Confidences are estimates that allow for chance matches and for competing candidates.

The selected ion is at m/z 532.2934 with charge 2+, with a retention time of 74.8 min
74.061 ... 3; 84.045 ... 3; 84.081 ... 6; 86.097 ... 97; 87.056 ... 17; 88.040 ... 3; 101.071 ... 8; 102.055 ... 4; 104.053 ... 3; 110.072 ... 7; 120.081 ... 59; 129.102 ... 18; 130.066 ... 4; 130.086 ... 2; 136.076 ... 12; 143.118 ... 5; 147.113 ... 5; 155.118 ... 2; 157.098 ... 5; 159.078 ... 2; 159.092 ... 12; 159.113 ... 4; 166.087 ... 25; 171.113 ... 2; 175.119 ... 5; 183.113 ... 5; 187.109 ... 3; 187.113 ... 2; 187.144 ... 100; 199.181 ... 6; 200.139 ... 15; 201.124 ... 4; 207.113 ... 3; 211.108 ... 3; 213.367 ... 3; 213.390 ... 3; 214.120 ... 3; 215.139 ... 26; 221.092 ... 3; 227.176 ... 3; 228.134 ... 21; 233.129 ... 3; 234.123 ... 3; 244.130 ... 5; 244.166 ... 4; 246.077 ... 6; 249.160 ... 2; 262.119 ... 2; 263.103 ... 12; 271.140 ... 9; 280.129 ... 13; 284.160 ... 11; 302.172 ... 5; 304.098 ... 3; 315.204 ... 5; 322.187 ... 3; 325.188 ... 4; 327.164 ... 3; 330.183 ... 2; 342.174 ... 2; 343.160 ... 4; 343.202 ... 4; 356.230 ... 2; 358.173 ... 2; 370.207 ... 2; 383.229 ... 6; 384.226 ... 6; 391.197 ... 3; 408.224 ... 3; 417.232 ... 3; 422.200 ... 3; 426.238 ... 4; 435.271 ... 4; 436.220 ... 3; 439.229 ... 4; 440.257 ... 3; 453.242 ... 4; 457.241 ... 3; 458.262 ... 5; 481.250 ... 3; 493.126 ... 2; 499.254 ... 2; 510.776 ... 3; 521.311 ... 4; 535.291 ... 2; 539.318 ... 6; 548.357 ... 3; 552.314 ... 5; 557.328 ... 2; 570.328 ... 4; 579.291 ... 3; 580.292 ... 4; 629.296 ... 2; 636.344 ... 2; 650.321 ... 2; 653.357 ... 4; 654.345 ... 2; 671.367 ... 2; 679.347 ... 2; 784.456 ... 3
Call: TISVGVNLNF
ID confidence: very high
Other contenders: none close
PTMs: none
Mass error: +1.2 ppm
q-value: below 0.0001
Source protein: TonB-linked outer membrane protein, SusC/RagA family (SAMN05192540_0482, A0A1H4JNK1)
Residues the ladder does not order: T1-I2, V4-G5
Fragment assignments: 187.144: a2; 86.097: L/I immonium; 120.081: F immonium; 215.139: b2; 166.087: y1; 228.134: int. NL; 129.102: int. VG-CO; 87.056: N immonium; 200.139: int. NL-CO; 280.129: y2; 263.103: y2-NH3; 284.160: b3-H2O; 271.140: int. GVN; 384.226: int. GVNL; 383.229: b4-H2O; 539.318: b6-H2O; 244.130: int. SVG; 157.098: int. VG; 458.262: b5; 302.172: b3; 183.113: int. IS-H2O; 653.357: b7-H2O; 159.113: int. SV-CO; 201.124: int. IS; 74.061: a1; 214.120: int. VN; 187.109: int. SV; 784.456: b8; 262.119: y2-H2O; 654.345: b7-NH3; 370.207: int. VGVN; 557.328: b6; 671.367: b7

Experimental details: Material from Maribacter sp. MAR_2009_72 was analysed. The protease here was trypsin. The measurements used Q Exactive HF as the mass spectrometer and HCD for fragmentation.